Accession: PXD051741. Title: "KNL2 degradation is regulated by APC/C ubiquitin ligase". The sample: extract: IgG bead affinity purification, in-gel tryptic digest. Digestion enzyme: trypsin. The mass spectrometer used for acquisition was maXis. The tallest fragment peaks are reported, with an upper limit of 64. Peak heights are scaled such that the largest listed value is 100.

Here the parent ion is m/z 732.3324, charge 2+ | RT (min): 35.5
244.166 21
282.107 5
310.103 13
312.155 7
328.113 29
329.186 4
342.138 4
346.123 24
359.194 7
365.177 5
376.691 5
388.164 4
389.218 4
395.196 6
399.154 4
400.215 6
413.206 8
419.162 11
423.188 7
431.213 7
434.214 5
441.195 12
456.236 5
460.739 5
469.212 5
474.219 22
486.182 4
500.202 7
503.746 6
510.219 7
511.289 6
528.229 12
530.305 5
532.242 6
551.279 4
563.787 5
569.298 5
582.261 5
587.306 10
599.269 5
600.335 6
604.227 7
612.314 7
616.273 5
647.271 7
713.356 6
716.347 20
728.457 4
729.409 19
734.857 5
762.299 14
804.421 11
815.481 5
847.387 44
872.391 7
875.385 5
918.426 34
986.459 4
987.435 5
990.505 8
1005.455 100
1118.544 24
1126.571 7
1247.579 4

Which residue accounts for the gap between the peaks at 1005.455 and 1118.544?
A residue mass of 113.084, that of leucine or isoleucine (L/I), matches the observed gap of 113.089.

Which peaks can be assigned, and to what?
244.166 (y2) | 359.194 (y3) | 474.219 (y4) | 587.306 (y5) | 716.347 (y6) | 847.387 (y7) | 918.426 (y8) | 1005.455 (y9) | 1118.544 (y10) | 1247.579 (y11) | 346.123 (b3) | 569.298 (y5-H2O) | 987.435 (y9-H2O) | 328.113 (b3-H2O) | 441.195 (b4-H2O) | 528.229 (b5-H2O) | 599.269 (b6-H2O) | 419.162 (internal SAME)

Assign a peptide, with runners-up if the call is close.
  ESEISAMEIDDPK [99%]

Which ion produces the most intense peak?
m/z 1005.455 = y9; the last 9 residues (SAMEIDDPK), charge 1+.

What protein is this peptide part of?
Signal recognition particle subunit SRP68 (AXX17_At5g61470, A0A178U844), residues 5 to 17.